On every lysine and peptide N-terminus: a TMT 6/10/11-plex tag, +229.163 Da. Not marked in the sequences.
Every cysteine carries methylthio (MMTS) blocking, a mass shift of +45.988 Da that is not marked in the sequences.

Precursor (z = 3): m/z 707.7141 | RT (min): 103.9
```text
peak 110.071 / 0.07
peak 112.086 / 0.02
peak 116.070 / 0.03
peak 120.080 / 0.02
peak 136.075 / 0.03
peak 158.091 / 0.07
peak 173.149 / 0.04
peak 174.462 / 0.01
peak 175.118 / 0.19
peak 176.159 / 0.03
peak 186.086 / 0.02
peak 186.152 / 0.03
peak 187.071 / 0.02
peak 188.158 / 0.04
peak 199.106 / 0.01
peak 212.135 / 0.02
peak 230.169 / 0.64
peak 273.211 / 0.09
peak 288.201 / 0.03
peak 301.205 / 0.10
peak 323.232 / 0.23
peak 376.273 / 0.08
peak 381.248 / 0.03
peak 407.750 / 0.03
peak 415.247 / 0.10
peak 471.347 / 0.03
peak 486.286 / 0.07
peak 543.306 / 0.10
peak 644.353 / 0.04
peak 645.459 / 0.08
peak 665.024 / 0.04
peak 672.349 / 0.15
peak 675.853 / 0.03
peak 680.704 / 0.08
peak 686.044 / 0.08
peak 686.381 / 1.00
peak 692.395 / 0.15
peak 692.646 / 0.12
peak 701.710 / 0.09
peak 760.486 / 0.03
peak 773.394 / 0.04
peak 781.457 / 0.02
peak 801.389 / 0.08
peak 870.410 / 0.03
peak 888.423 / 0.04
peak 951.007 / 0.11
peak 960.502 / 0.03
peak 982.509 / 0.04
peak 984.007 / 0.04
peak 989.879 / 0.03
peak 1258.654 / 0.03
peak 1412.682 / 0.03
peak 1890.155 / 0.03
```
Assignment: ANAGEESVM(ox)NLDKLR
Assignment confidence: confident, 99%
Molecular formula: C83[13C]8H155N23[15N]2O30S
Calculated mass: 2120.1301 Da
Explained intensity: 71%
Bond coverage: 11 of 14
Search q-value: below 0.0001
Observed mass: 2120.120 Da
Order taken from the database: V8-L11
Peaks accounted for: 175.118 y1; 288.201 y2; 645.459 y3; 323.232 y3++; 760.486 y4; 301.205 b1; 415.247 b2; 486.286 b3; 543.306 b4; 672.349 b5; 801.389 b6; 888.423 b7; 158.091 y1-NH3; 870.410 b7-H2O; 1412.682 b12-CH4SO; 273.211 a1; 644.353 a5; 773.394 a6; 686.381 parent-CH4SO+++; 701.710 parent-H2O+++; 112.086 imm R-NH3; 230.169 cleaved tag

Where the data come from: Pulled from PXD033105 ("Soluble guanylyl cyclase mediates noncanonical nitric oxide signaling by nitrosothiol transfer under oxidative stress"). The study's record names Mus musculus and Rattus norvegicus. The proteins underwent trypsin digestion. Acquisition was done on Q Exactive HF.